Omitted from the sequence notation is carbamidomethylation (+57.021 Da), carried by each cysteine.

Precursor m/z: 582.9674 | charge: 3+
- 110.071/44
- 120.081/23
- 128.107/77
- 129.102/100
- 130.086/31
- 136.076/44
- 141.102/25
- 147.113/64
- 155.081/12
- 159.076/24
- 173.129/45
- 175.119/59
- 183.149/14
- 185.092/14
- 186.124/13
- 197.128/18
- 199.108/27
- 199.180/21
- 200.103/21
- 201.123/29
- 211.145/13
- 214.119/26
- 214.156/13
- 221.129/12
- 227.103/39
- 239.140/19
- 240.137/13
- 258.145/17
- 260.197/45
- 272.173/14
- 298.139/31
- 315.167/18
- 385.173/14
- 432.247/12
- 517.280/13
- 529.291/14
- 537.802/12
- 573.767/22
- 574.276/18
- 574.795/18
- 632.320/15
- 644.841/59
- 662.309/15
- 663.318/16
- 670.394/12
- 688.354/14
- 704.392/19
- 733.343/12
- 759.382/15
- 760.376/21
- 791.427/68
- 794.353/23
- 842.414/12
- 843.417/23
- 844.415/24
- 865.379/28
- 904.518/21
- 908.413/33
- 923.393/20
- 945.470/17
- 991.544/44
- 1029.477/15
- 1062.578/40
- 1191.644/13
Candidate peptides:
1. GGVTGSPEASISGSKGDLK	99%
Error: +0.5 ppm | Protein: Neuroblast differentiation-associated protein AHNAK (AHNAK, Q09666) | Protein's organism: Homo sapiens
Labelled peaks:
- 110.071/44 = ?
- 120.081/23 = ?
- 128.107/77 = ?
- 129.102/100 = y1-H2O
- 130.086/31 = y1-NH3
- 136.076/44 = ?
- 141.102/25 = ?
- 147.113/64 = y1
- 155.081/12 = ?
- 159.076/24 = ?
- 173.129/45 = ?
- 175.119/59 = ?
- 183.149/14 = ?
- 185.092/14 = ?
- 186.124/13 = a3
- 197.128/18 = ?
- 199.108/27 = ?
- 199.180/21 = ?
- 200.103/21 = ?
- 201.123/29 = ?
- 211.145/13 = ?
- 214.119/26 = b3
- 214.156/13 = ?
- 221.129/12 = ?
- 227.103/39 = ?
- 239.140/19 = ?
- 240.137/13 = ?
- 258.145/17 = GVT internal
- 260.197/45 = y2
- 272.173/14 = ?
- 298.139/31 = PEA internal
- 315.167/18 = b4
- 385.173/14 = SPEA internal
- 432.247/12 = y4
- 517.280/13 = ?
- 529.291/14 = ?
- 537.802/12 = ?
- 573.767/22 = ?
- 574.276/18 = ?
- 574.795/18 = ?
- 632.320/15 = ?
- 644.841/59 = y13++
- 662.309/15 = ?
- 663.318/16 = ?
- 670.394/12 = ?
- 688.354/14 = y14++
- 704.392/19 = y7
- 733.343/12 = ?
- 759.382/15 = ?
- 760.376/21 = ?
- 791.427/68 = y8
- 794.353/23 = ?
- 842.414/12 = ?
- 843.417/23 = ?
- 844.415/24 = ?
- 865.379/28 = ?
- 904.518/21 = y9
- 908.413/33 = ?
- 923.393/20 = ?
- 945.470/17 = ?
- 991.544/44 = y10
- 1029.477/15 = ?
- 1062.578/40 = y11
- 1191.644/13 = ?

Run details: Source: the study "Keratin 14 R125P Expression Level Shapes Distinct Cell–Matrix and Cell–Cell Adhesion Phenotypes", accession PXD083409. Material from Homo sapiens was analysed. Conditions of this sample: material: integrin adhesion complexes from keratinocytes; time: 72 h culture; extract: DTBP-crosslinked integrin adhesion complex isolation, in-gel trypsin digestion. Proteins were subjected to digestion with trypsin. Mass spectrometer used: Q Exactive HF.